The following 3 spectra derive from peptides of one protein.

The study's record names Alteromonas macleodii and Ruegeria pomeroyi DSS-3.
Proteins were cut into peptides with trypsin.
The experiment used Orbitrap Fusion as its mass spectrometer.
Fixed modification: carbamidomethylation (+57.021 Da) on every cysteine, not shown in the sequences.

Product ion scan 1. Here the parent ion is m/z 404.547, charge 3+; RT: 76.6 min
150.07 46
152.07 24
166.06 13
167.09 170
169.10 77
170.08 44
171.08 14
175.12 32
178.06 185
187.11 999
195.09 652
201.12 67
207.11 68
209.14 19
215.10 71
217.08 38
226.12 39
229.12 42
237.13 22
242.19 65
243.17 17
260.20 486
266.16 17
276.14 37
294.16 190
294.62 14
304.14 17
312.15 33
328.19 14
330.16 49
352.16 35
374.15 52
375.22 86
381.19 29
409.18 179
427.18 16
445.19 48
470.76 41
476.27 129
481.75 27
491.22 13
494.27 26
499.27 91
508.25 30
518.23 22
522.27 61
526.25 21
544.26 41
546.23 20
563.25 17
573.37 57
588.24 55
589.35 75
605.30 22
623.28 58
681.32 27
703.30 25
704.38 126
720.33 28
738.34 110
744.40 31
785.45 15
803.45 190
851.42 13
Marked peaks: 260.20: y2; 375.22: y3; 476.27: y4; 589.35: y5; 704.38: y6; 803.45: y7; 470.76: y8++; 499.27: y9++; 215.10: b2; 409.18: b4; 508.25: b5; 623.28: b6; 242.19: y2-H2O; 243.17: y2-NH3; 785.45: y7-H2O; 187.11: a2; 381.19: a4; 167.09: internal GH-CO; 195.09: internal GH; 201.12: internal DL-CO; 209.14: internal HV-CO; 217.08: internal TD; 229.12: internal DL; 237.13: internal HV; 294.16: internal VGH; 312.15: internal DLT-H2O; 330.16: internal DLT; 352.16: internal HVD; 445.19: internal DLTD
Leading candidate: DVGHVDLTDLK
Conf.: very strong, 99%
Other candidates: nothing close

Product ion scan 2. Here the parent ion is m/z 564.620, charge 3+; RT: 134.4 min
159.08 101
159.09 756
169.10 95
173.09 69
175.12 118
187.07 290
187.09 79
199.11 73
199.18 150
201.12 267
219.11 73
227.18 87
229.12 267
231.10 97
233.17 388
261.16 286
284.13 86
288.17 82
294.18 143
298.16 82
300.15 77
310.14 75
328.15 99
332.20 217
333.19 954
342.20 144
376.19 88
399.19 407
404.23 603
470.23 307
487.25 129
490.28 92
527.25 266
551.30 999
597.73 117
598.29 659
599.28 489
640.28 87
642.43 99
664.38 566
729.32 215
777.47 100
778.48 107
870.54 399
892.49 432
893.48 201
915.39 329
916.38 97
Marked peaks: 333.19: y2; 404.23: y3; 551.30: y4; 664.38: y5; 777.47: y6; 892.49: y7; 169.10: b2; 399.19: b4; 470.23: b5; 598.29: b6; 729.32: b7; 915.39: b9; 187.07: internal AD; 199.11: internal PT; 199.18: internal LL-CO; 201.12: internal DL-CO; 219.11: internal FA; 227.18: internal LL; 229.12: internal DL; 231.10: internal TE; 233.17: internal LF-CO; 261.16: internal LF; 310.14: internal PTE-H2O; 328.15: internal PTE; 332.20: internal LFA; 342.20: internal DLL; 527.25: internal PTEAQ; 159.09: immonium W
Leading candidate: APTEAQMADLLFAWK
Conf.: very strong, 99%
Other candidates: nothing close

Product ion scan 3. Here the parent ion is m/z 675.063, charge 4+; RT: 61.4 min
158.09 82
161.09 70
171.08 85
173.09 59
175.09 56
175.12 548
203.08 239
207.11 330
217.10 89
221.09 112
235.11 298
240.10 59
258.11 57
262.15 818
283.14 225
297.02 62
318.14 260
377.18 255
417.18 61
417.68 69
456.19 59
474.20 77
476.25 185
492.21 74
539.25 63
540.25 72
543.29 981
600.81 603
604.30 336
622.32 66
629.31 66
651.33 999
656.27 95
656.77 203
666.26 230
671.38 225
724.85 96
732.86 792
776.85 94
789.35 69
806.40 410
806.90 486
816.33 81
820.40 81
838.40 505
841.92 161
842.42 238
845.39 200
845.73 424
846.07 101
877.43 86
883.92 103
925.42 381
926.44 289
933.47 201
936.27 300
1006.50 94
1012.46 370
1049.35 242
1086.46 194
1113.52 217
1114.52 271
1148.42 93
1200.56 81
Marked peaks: 175.12: y1; 671.38: y7; 543.29: y11++; 600.81: y12++; 651.33: y13++; 732.86: y14++; 806.40: y15++; 841.92: y16++; 877.43: y17++; 845.39: y24+++; 221.09: b2; 816.33: b7; 1086.46: b10; 158.09: y1-NH3; 203.08: b2-H2O; 806.90: y15++ M+1; 842.42: y16++ M+1; 845.73: y24+++ M+1
Leading candidate: YGENSHQQAAFYTDGSNRPGVATAR
Conf.: very strong, 99%
Other candidates: nothing close

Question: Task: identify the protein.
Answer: Bifunctional purine biosynthesis protein PurH (purH, Q5LN38, Ruegeria pomeroyi).

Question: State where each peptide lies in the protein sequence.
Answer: YGENSHQQAAFYTDGSNRPGVATAR (219-243), DVGHVDLTDLK (385-395), APTEAQMADLLFAWK (401-415).

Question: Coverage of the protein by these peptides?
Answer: 51 of 529 residues; coverage 10%.